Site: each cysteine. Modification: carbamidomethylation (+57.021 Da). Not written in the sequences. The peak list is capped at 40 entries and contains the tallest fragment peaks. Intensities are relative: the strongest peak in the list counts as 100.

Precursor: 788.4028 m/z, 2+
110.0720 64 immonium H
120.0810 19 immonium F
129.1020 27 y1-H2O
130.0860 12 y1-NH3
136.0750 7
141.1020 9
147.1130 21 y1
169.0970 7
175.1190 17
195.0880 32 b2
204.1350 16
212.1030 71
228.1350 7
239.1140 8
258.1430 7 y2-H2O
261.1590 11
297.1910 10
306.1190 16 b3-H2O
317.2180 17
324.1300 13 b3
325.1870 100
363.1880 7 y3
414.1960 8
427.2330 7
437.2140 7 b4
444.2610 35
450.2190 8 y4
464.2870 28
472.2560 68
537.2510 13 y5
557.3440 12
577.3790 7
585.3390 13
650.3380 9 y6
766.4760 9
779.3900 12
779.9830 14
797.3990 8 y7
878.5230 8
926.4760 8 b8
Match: HGELQTLFLSSSEK, probability 99%
Modifications: none
Formula: C69H110N18O24
Monoisotopic mass: 1574.7940 Da
Precursor mass error: -1.9 ppm
Matched intensity: 35%
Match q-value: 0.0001
Taxon: Neurospora crassa
Order taken from the database: H1-G2, Q5-L7, S12-E13

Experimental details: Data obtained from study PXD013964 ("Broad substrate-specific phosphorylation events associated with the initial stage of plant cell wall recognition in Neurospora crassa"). Sample: Neurospora crassa. The sample: strain: FGSC 2489; genotype: wild type; medium: Vogel's salts, pre-grown on 2% sucrose; treatment: glucomannodextrins; dose: 2 mM; time: 2 minute. Peptides were generated by digestion with trypsin. Data were collected on Q Exactive.